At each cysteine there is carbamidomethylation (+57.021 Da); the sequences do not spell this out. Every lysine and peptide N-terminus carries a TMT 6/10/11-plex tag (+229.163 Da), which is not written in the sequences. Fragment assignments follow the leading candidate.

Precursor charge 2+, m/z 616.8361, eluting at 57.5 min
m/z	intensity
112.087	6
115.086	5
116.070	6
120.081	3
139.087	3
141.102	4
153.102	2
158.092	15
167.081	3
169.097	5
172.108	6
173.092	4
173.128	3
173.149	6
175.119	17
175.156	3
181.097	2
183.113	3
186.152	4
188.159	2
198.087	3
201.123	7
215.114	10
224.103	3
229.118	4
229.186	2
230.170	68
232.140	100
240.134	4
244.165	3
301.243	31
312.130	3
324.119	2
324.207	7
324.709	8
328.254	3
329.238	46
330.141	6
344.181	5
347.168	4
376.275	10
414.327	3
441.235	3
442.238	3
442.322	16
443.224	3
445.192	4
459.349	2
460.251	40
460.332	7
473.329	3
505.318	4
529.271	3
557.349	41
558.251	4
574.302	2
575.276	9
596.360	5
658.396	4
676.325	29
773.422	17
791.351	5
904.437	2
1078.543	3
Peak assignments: 175.119 -> y1, 232.140 -> y2, 460.251 -> y4, 904.437 -> y8, 329.238 -> b1, 773.422 -> b5, 158.092 -> y1-NH3, 215.114 -> y2-NH3, 442.238 -> y4-H2O, 443.224 -> y4-NH3, 301.243 -> a1, 201.123 -> internal EV-CO, 229.118 -> internal EV, 112.087 -> imm. R-NH3, 230.170 -> whole tag
Shortlist:
1. VCAVNEVGR (prob. 98%)
Molecular formula: C48[13C]4H90N15[15N]O16S
Calculated monoisotopic mass: 1231.6546 Da
Mass error: +2.5 ppm
Share of listed intensity explained: 57%
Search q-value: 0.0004
Neutral mass: 1231.658 Da

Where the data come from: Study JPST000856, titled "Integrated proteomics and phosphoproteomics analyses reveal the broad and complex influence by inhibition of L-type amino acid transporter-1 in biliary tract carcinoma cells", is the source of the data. organism=Homo sapiens. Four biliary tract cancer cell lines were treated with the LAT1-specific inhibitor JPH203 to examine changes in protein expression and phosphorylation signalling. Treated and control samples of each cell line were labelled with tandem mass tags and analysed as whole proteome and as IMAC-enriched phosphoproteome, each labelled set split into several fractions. Experimental condition: strain: KKU-055; material: biliary tract cancer cells; extract: IMAC phosphopeptide enrichment. Digested with trypsin. MS/MS acquired on Q Exactive.